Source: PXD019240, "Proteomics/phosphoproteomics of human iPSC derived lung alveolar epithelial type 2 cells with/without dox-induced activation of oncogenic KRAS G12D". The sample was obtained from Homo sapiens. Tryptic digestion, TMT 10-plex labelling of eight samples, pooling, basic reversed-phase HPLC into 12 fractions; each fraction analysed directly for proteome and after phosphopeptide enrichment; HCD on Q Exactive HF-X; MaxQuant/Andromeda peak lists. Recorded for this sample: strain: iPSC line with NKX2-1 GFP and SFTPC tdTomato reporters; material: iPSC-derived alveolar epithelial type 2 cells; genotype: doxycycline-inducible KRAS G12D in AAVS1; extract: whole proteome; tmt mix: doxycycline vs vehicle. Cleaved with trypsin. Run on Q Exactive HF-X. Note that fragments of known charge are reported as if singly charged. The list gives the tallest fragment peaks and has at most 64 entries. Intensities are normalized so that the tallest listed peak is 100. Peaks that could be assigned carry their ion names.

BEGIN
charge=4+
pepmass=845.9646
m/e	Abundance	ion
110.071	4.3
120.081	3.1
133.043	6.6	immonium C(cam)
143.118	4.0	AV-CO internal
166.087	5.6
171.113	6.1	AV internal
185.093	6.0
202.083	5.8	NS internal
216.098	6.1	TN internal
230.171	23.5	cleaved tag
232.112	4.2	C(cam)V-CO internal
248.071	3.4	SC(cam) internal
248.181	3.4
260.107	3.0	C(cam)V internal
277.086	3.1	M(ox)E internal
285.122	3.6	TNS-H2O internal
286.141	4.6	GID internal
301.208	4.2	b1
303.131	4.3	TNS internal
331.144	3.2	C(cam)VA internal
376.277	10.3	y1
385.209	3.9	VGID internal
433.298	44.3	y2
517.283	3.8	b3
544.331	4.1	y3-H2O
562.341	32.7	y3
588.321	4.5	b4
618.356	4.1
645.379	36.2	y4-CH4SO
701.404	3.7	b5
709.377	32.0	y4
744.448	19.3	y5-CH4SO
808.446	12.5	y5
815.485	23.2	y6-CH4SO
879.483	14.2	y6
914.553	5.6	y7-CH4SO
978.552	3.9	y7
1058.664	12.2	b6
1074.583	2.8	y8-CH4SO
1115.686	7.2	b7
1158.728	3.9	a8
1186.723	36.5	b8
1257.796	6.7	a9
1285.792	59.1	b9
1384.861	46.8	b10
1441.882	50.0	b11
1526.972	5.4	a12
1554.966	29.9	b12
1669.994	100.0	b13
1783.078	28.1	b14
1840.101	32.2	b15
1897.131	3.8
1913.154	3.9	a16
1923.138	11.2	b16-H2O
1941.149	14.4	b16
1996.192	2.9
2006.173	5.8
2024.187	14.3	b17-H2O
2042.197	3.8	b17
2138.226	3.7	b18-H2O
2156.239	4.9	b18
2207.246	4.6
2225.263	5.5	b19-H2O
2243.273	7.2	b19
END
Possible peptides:
#1 (tmt)-ASEAIK(tmt)GAVVGIDLGTTNSC(cam)VAVM(ox)EGK(tmt), confident
Modifications: a TMT 6/10/11-plex tag on the N-terminus, a TMT 6/10/11-plex tag on K6, carbamidomethylation on C20, oxidation on M24 and a TMT 6/10/11-plex tag on K27
Calculated mass: 3379.8300 Da
Intensity explained: 95%
Bond coverage: 25 of 26
Protein: Stress-70 protein, mitochondrial (HSPA9, P38646)
Location: 47-73
Taxon: Homo sapiens
Observed mass: 3379.829 Da
Specificity: one end was not made by the enzyme